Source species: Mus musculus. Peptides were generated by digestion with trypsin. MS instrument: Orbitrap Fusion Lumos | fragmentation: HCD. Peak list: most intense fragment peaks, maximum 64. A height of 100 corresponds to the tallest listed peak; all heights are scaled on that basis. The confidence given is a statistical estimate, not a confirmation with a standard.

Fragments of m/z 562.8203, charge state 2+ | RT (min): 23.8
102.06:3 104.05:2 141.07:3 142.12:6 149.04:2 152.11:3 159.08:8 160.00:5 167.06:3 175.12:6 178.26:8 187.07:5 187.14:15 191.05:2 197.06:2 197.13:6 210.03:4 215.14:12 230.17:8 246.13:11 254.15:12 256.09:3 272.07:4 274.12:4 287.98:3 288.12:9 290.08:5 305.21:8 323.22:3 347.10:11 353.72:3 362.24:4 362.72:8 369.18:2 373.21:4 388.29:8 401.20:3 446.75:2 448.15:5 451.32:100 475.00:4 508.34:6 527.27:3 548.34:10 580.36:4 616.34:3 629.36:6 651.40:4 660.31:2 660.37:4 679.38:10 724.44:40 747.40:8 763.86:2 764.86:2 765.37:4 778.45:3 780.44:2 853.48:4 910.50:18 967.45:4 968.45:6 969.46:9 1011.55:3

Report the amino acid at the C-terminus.
That is lysine (K).

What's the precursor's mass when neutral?
With 1.00728 as the proton mass, (m/z − 1.00728) × 2 = 1123.626 Da.

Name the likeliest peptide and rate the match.
LTGEC(+57.02)LK(+304.21) (prob. 0.98)

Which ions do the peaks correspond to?
immonium E 102.06
int. TG-H2O 141.07
int. TG 159.08
int. GE 187.07
a2+ 187.14
b2-H2O+ 197.13
b2+ 215.14
int. C(+57.02)L-CO 246.13
b3-H2O+ 254.15
int. EC(+57.02)-H2O 272.07
int. C(+57.02)L 274.12
int. TGE 288.12
int. EC(+57.02) 290.08
cleaved tag 305.21
int. GEC(+57.02) 347.10
a4+ 373.21
b4+ 401.20
y5-H2O++ 446.75
int. TGEC(+57.02) 448.15
y1+ 451.32
y3+ 724.44
y4+ 853.48
y5+ 910.50
y6+ 1011.55

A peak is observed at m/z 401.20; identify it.
Ion: b4+. m/z: 401.20. Corresponds to the first 4 residues (LTGE), charge 1+.

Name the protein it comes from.
Laminin subunit gamma-1 (Lamc1, P02468), residues 843 to 849.

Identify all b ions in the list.
b2 and b4.